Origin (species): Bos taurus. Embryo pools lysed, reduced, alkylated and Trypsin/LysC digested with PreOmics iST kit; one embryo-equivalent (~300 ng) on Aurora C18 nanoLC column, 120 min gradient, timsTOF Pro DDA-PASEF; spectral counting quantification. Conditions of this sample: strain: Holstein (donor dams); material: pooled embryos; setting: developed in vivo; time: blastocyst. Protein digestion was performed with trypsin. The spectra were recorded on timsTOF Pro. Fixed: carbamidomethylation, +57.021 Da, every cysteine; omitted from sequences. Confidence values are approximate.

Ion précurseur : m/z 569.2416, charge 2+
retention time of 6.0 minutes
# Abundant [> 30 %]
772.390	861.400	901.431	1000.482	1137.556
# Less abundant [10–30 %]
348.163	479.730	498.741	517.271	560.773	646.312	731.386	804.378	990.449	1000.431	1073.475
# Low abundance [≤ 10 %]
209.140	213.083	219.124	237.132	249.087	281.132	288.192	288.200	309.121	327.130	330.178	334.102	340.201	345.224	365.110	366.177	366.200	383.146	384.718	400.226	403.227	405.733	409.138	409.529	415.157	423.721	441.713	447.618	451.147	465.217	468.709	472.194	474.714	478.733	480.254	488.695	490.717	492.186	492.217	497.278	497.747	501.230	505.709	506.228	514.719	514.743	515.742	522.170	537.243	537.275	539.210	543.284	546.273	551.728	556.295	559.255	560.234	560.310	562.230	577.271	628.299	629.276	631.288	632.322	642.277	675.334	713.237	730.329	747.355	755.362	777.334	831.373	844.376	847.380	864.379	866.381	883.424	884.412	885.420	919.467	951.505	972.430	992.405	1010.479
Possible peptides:
1. M[Oxidation]EGGTENDLR	99%
Molecular formula: C43H72N14O20S
Calculated monoisotopic mass: 1136.4768 Da
Precursor error: -7.2 ppm
Backbone bonds with an ion: 8 of 9
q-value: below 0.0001
From protein: Serrate RNA effector molecule homolog (SRRT, A4IFB1)
Taxon: Bos taurus
Order not shown by the fragments: L9-R10
Peaks accounted for: 249.087 a2+, 288.200 y2+, 327.130 b4-CH4SO+, 334.102 b3+, 403.227 y3+, 517.271 y4+, 537.243 precursor-CH4SO++, 560.234 precursor-H2O++, 628.299 y5-H2O+, 629.276 y5-NH3+, 646.312 y5+, 730.329 y6-NH3+, 747.355 y6+, 804.378 y7+, 844.376 y8-NH3+, 861.400 y8+, 972.430 y9-H2O+, 990.449 y9+